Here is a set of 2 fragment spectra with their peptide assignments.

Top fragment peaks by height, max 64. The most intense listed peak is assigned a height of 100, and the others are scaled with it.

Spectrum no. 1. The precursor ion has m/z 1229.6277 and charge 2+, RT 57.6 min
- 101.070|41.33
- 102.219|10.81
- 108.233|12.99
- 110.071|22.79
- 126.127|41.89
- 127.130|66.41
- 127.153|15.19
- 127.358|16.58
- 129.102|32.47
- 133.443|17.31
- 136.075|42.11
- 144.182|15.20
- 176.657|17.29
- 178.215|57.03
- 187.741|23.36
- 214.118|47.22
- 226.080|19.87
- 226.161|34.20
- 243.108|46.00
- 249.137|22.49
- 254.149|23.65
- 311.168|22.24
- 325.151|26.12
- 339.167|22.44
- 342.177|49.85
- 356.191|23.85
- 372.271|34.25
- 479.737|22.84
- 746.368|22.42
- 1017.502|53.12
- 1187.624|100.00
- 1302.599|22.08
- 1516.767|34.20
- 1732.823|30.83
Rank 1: VNQIGTLSETLDAVSLATSYGYR, 90%
Modified residues: none
From protein: Enolase (eno, A0AA45R767)
Order taken from the database: V1-N2, I4-L7, S8-E9, T10-V14, S15-R23
Interpreted peaks: 101.07 = imm Q; 136.08 = imm Y; 214.12 = b2; 325.15 = b3-NH3; 342.18 = b3; 356.19 = internal NQI; 1017.50 = y9; 1516.77 = y14; 1732.82 = y16

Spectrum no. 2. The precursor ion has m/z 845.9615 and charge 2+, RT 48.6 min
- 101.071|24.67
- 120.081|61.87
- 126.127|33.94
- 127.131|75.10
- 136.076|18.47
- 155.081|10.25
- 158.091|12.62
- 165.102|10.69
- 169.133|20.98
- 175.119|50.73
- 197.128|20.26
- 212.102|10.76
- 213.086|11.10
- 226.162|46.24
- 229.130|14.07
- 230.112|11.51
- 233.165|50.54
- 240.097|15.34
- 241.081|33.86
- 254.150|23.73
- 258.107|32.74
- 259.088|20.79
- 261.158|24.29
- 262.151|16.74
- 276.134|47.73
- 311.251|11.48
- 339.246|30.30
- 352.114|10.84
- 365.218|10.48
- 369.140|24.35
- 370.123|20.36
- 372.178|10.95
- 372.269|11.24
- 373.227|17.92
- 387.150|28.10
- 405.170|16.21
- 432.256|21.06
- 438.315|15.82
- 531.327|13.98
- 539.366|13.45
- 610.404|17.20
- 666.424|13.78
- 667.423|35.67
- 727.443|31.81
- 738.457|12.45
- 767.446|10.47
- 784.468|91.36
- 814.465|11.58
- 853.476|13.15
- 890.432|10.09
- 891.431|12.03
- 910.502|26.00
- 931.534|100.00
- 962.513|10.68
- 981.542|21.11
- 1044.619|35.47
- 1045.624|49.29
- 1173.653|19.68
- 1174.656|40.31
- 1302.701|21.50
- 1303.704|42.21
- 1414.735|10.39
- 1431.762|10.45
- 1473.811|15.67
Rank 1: IFQEEIFGPVVSVAR, 99%
Modified residues: none
From protein: Aldehyde dehydrogenase family protein (KCV87_15035, A0AA45R6Y7)
Order taken from the database: I1-F2, P9-V10, S12-A14
Interpreted peaks: 101.07 = imm Q; 120.08 = imm F; 158.09 = y1-NH3; 175.12 = y1; 229.13 = y2-NH3; 233.17 = a2; 254.15 = internal GPV; 261.16 = b2; 369.14 = internal QEE-H2O; 372.18 = internal EEI; 387.15 = internal QEE; 432.26 = y4; 531.33 = y5; 727.44 = y7; 767.45 = y8-NH3; 784.47 = y8; 890.43 = b7-NH3; 931.53 = y9; 1044.62 = y10; 1173.65 = y11; 1302.70 = y12

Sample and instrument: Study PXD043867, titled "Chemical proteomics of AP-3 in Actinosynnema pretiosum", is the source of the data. This one is from Actinosynnema pretiosum. The sample: strain: ATCC 31280; material: mycelium cell lysate; genotype: wild type; extract: photoaffinity probe pull-down, streptavidin enrichment; tmt mix: dead-YNE control probe (126) and QG-YNE AP-3 probe (127). Proteins were proteolysed with trypsin. Fragmentation: HCD; instrument: Orbitrap Fusion Lumos.